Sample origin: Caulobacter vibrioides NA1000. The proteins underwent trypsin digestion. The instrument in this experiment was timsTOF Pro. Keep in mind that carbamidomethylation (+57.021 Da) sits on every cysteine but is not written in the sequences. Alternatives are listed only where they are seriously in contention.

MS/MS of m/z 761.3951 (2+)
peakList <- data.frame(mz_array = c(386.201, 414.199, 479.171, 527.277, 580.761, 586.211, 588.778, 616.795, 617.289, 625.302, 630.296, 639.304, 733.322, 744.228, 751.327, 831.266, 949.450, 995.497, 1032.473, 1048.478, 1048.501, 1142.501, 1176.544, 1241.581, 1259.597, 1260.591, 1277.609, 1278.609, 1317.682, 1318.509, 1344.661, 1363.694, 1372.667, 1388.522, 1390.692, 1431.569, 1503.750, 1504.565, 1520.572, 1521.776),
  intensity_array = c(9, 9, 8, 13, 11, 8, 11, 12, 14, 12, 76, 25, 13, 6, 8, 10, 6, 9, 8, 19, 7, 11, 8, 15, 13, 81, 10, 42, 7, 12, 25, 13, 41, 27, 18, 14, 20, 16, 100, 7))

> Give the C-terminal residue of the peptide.
L/I (leucine or isoleucine).

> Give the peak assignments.
995.497: y8 | 414.199: b4 | 527.277: b5 | 1048.501: b9 | 1176.544: b10 | 588.778: b10(2+) | 1277.609: b11 | 639.304: b11(2+) | 1390.692: b12 | 1259.597: b11-H2O | 1260.591: b11-NH3 | 630.296: b11-H2O(2+) | 1372.667: b12-H2O | 386.201: a4 | 1521.776: precursor

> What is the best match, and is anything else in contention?
#1 VENALDKDYQTIL (prob. 0.99)

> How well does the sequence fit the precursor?
Referenced to the computed m/z of 761.3934, the error is +2.2 ppm.

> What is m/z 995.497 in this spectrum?
The ion at m/z 995.497 is y8, corresponding to the last 8 residues (DKDYQTIL), charge 1+.

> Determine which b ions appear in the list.
b4, b5, b9, b10, b11 and b12.